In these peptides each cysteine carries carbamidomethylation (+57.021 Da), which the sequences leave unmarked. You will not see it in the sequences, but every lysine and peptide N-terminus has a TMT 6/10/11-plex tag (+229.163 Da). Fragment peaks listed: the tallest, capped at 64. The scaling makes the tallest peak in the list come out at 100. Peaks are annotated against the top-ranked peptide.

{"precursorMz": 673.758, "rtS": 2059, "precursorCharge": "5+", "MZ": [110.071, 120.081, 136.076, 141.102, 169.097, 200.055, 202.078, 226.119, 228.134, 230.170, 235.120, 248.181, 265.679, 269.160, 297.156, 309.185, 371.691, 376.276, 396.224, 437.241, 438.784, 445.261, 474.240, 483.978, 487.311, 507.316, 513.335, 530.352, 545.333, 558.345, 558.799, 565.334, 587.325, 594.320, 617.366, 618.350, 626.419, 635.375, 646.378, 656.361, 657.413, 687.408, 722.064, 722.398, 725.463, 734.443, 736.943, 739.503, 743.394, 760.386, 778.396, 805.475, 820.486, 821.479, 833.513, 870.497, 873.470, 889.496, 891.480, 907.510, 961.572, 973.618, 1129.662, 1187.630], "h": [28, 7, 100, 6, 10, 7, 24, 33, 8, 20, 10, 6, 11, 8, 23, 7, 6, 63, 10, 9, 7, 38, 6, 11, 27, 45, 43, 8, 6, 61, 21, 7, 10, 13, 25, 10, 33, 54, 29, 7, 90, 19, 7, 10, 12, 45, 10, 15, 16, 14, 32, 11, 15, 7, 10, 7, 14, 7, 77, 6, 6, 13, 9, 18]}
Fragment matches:
- 376.276: y1 +K
- 513.335: y2 +H
- 626.419: y3 +I
- 739.503: y4 +L
- 438.784: y5(2+) +H
- 973.618: y6 +P
- 487.311: y6(2+)
- 687.408: y10(2+)
- 736.943: y11(2+) +V
- 805.475: y12(2+) +H
- 743.394: y18(3+)
- 445.261: b2 +NT
- 558.345: b3 +I
- 657.413: b4 +V
- 907.510: b6 +YS
- 889.496: b6-H2O
- 530.352: a3
- 235.120: internal PH
- 110.071: H immonium
- 136.076: Y immonium
- 230.170: intact tag
Putative peptide: NTIVYSTEGGM(ox)DIEHVAEVTPHLIHK
Est. probability: 0.99
Molecular formula: C143[13C]8H240N36[15N]2O46S; Theoretical neutral mass: 3363.7539 Da; Intensity explained: 47%; Backbone bonds with an ion: 14 of 25

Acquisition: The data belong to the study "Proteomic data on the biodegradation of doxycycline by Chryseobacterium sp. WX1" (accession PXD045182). Sample origin: Chryseobacterium sp. P567. Experimental condition: strain: WX1; material: cells; time: 24 h; medium: doxycycline degradation medium. Proteins were subjected to digestion with trypsin. The instrument in this experiment was Orbitrap Exploris 480; ions were fragmented by HCD.